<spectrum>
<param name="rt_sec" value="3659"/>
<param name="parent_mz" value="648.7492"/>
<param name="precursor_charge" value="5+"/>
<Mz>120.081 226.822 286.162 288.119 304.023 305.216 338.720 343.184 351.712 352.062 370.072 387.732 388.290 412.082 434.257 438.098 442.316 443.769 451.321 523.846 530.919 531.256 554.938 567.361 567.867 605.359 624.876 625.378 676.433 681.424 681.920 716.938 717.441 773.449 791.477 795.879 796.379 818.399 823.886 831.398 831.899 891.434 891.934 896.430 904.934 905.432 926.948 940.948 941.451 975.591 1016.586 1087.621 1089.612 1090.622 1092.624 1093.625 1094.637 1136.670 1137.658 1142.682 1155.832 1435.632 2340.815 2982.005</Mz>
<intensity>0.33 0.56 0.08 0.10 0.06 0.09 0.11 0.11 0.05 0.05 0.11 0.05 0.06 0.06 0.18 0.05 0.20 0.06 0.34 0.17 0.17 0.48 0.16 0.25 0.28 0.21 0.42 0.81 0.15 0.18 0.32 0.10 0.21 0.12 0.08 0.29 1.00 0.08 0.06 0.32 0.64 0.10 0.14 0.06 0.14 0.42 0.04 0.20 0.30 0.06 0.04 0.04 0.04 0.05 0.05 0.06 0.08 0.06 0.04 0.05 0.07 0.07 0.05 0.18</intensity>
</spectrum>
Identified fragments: imm(F) (120.081) | b2++ (286.162) | tag ion (305.216) | b3++ (343.184) | b1 (434.257) | y2++ (442.316) | y1 (451.321) | y3++ (523.846) | y4++ (567.361) | y4++ isotope (567.867) | y5++ (624.876) | y6++ (681.424) | y7++ (716.938)
Candidate peptides: {"[TMTpro]-EHNFTREQQDAFAIDSYK[TMTpro]K[TMTpro]": 0.99}
Modifications: a TMTpro tag on the N-terminus, a TMTpro tag on K18 and a TMTpro tag on K19; Calculated mass: 3238.7193 Da; Explained intensity: 24%; Species: Bdellovibrio bacteriovorus; Measured neutral mass: 3238.710 Da; Residues whose order the peaks leave open: F4-F12

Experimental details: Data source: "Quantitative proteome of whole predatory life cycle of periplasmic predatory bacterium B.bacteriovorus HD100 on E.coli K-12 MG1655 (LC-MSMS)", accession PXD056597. Species sampled: Bdellovibrio bacteriovorus HD100. Sample conditions: strain: HD100 and K-12 MG1655; material: cell pellet; genotype: wild type; medium: Ca/HEPES buffer. Protease used: trypsin. Measurements were performed with Orbitrap Fusion Lumos as the instrument.